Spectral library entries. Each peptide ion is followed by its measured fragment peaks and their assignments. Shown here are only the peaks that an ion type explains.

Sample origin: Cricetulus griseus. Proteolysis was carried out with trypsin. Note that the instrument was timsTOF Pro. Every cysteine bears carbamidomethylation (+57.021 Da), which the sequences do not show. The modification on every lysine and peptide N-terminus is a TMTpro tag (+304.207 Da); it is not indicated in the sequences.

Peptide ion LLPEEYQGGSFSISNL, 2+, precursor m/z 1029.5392
120.081 74 imm. F
136.077 100 imm. Y
418.299 18 b1
531.381 55 b2
680.360 11 y6
886.518 35 b5
1049.585 38 b6
1177.627 47 b7
1234.661 9 b8
1291.676 24 b9
1507.776 26 b11-H2O
1594.818 18 b12-H2O
1612.822 11 b12
Posterior probability: 0.99